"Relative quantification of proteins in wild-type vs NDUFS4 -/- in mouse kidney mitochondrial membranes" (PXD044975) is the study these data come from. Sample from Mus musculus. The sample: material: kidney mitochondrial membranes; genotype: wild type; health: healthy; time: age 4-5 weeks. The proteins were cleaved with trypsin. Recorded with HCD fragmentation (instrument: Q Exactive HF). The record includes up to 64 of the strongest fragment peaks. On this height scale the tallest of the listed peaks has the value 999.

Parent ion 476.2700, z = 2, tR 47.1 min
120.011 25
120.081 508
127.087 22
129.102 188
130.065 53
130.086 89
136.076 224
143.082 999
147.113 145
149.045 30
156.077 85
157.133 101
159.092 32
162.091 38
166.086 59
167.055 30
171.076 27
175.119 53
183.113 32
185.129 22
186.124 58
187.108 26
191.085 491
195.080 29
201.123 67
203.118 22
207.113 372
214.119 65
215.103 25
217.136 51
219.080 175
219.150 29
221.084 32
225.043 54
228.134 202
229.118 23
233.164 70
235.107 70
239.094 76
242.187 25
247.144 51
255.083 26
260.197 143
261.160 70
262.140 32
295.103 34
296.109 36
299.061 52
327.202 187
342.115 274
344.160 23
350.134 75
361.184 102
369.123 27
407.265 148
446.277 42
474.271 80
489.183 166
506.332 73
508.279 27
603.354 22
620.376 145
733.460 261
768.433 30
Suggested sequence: SMLNVFLK
Conf.: very high, 99%
Formula: C44H74N10O11S; Monoisotopic mass: 950.5259 Da; Precursor error: -0.5 ppm; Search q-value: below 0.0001; Protein: Cytochrome c oxidase subunit 6A1, mitochondrial (Cox6a1, P43024); Residues: 55-62; Observed mass: 950.525 Da; Order taken from the database: S1-M2
Ion assignments: imm. F (120.081), y1-H2O (129.102), y1-NH3 (130.086), y1 (147.113), a2 (191.085), b2 (219.080), y2-H2O (242.187), y2 (260.197), int. LNV (327.202), int. NVF (361.184), y3 (407.265), int. LNVF (474.271), y4 (506.332), y5-NH3 (603.354), y5 (620.376), y6 (733.460)